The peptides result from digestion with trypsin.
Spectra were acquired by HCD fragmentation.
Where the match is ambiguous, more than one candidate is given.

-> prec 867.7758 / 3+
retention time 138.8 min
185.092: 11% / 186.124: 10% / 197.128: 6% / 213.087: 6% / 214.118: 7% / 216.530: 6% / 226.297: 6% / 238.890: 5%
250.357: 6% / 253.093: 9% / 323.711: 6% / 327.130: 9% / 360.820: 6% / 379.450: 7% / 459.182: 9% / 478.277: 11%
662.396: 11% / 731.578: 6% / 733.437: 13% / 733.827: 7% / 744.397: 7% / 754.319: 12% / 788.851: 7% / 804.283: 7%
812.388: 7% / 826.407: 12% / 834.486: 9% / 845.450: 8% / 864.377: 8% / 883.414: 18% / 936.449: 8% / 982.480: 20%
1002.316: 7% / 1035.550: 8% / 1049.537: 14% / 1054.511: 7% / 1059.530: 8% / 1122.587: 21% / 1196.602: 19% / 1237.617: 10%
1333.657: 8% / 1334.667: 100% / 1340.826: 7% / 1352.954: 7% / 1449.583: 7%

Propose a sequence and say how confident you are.
DPNDKELAVVSVPDSSNTAALGFVR
Est. probability: 0.99

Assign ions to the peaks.
m/z 478.28: y4
m/z 662.40: y6
m/z 733.44: y7
m/z 834.49: y8
m/z 1035.55: y10
m/z 1122.59: y11
m/z 1237.62: y12
m/z 1334.67: y13
m/z 213.09: b2
m/z 327.13: b3
m/z 883.41: b8
m/z 982.48: b9
m/z 185.09: a2
m/z 197.13: int. VP
Another precursor seems to contribute: FGM[Oxidation]SAPSSQVMEHFGFTAENIAAR [z=3] - y7 744.40, y8 845.45, y10 1049.54, y11 1196.60, y12 1333.66